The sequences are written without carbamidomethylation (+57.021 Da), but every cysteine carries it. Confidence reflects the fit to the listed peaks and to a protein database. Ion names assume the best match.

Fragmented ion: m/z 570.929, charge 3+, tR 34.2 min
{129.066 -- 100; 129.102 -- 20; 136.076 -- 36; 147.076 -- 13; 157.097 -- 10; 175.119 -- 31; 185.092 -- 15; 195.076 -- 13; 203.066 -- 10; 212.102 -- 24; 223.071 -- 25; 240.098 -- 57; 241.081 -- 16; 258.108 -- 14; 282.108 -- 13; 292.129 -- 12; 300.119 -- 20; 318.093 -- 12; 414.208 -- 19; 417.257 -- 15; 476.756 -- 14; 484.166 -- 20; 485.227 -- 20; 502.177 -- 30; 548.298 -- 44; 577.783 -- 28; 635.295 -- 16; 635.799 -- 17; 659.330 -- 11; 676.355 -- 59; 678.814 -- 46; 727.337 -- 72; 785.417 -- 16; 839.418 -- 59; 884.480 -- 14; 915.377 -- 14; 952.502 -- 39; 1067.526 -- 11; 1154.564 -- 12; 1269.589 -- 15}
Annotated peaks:
136.076,immonium Y
157.097,internal PS-CO
175.119,y1
185.092,internal PS
203.066,internal SD
240.098,b2-H2O
241.081,b2-NH3
258.108,b2
282.108,internal PSD-H2O
292.129,internal YQ
300.119,internal PSD
318.093,internal DSD
417.257,y3
476.756,y7²⁺
485.227,y12³⁺
502.177,internal PSDSD
548.298,y4
577.783,y9²⁺
635.295,y10²⁺
635.799,y10²⁺ 13C
659.330,y5-NH3
676.355,y5
678.814,y11²⁺
727.337,y12²⁺
839.418,y6
952.502,y7
1067.526,y8
1154.564,y9
1269.589,y10
Candidate peptides:
1. QQ[Deamidated]PSDSDLYQMNKR (confidence 0.55)
2. Q[Deamidated]QPSDSDLYQMNKR (confidence 0.45)
Localization is not certain.
Protein match: Splicing regulator RBM11 (RBM11, P57052)
Position in protein: 234-247
Protein's organism: Homo sapiens

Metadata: Species sampled: Homo sapiens. Fragmentation by HCD.